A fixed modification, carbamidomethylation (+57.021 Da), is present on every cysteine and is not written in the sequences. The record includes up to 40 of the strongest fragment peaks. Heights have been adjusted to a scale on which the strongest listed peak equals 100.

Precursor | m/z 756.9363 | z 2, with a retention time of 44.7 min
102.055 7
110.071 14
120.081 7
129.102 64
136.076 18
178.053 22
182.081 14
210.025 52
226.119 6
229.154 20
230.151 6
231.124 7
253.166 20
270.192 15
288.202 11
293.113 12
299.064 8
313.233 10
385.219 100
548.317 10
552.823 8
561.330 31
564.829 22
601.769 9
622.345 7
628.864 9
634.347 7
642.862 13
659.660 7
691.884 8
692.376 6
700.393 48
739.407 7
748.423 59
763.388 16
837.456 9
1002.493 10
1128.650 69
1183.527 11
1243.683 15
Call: LRDPNLQKRYPL (prob. 99%)
Formula: C68H113N21O18; Error: +0.5 ppm; From protein: Acyl-coenzyme A thioesterase 8 (ACOT8, O14734); Location: 162-173; Species: Homo sapiens; Neutral mass: 1511.858 Da; Stretches of unproven order: P4-Q7, P11-L12
What each peak is:
102.055 7 ?
110.071 14 ?
120.081 7 ?
129.102 64 ?
136.076 18 imm. Y
178.053 22 ?
182.081 14 ?
210.025 52 ?
226.119 6 ?
229.154 20 y2
230.151 6 ?
231.124 7 ?
253.166 20 b2-NH3
270.192 15 b2
288.202 11 ?
293.113 12 ?
299.064 8 ?
313.233 10 ?
385.219 100 b3
548.317 10 y4
552.823 8 ?
561.330 31 b9++
564.829 22 y9++
601.769 9 ?
622.345 7 y10++
628.864 9 ?
634.347 7 b10-NH3++
642.862 13 b10++
659.660 7 ?
691.884 8 y11-NH3++
692.376 6 b6-NH3
700.393 48 y11++
739.407 7 ?
748.423 59 precursor-NH3++
763.388 16 ?
837.456 9 b7
1002.493 10 ?
1128.650 69 y9
1183.527 11 ?
1243.683 15 y10

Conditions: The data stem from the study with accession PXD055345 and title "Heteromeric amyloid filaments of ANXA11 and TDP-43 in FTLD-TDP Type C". Organism of origin: Homo sapiens. Sample details: material: prefrontal cortex, sarkosyl-insoluble filament extract; clinical group: FTLD-TDP type C; extract: sarkosyl-insoluble, chymotrypsin digest; fraction: 2. The peptides result from digestion with chymotrypsin. MS2 spectra: HCD, acquired on Q Exactive Plus.